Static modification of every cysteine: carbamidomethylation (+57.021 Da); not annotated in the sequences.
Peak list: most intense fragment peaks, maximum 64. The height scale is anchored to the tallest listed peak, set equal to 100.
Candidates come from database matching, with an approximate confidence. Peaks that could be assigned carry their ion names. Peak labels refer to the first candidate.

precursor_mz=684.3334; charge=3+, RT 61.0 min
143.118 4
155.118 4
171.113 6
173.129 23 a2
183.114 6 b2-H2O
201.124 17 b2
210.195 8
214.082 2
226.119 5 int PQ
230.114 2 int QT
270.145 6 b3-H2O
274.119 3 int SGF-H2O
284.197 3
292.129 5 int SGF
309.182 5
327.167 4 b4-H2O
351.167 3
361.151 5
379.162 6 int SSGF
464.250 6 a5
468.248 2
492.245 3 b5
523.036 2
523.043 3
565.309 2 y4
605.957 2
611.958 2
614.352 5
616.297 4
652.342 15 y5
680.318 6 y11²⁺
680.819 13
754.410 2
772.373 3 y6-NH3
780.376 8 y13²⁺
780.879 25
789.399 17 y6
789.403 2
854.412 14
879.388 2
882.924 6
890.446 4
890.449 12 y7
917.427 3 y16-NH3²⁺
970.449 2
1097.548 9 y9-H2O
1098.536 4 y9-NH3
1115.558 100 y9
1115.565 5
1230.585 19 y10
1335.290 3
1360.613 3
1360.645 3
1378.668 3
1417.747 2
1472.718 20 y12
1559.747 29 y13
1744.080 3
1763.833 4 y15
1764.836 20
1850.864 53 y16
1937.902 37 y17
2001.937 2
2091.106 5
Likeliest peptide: LSSGFSLEDPQTHSNRIY (confidence 0.99)
Modified residues: none; Molecular formula: C89H135N25O31; Cleavages seen: 12 of 17; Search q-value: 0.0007; Organism: Homo sapiens; Observed mass: 2049.978 Da

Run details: Sample organism: Homo sapiens. The sample: strain: Fibro-iPSC; material: cells; treatment: untreated; extract: MHC class I immunoprecipitation (W6/32). Measurement was carried out with no protease digestion. Mass spectrometer: Q Exactive HF.